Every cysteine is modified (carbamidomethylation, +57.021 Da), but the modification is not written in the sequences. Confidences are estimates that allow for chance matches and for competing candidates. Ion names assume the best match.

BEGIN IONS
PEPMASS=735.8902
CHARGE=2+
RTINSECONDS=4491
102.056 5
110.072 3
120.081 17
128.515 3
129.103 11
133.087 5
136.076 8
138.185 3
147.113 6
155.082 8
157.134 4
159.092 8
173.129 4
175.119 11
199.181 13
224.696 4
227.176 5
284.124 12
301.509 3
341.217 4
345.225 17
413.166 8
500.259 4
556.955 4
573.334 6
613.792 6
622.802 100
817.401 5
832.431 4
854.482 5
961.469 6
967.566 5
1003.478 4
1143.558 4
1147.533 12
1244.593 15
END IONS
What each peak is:
ion	m/z
y_1	175.119
y_3	345.225
y_5	573.334
y_7	832.431
y_8	961.469
y_10	1147.533
y_11	1244.593
y_11²⁺	622.802
b_2	227.176
y_11-H2O²⁺	613.792
a_2	199.181
internal-PG	155.082
internal-PGE	284.124
internal-PGEE	413.166
imm E	102.056
Top hit: LLPGEECVLDGLR
Estimated confidence: 0.99
PTMs: only the fixed ones; Chemical formula: C63H107N17O21S; Error: +7.5 ppm; Matched intensity: 67%; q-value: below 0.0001; Observed mass: 1469.766 Da; Residues whose order the peaks leave open: G4-E5, C7-V8, L9-D10, G11-L12

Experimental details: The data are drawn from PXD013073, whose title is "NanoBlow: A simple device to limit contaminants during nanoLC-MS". Sample species: Mus musculus. Conditions of this sample: material: brain tryptic digest; dose: 100 ng peptide injected. The peptides result from digestion with trypsin. Run on Q Exactive, fragmented with HCD.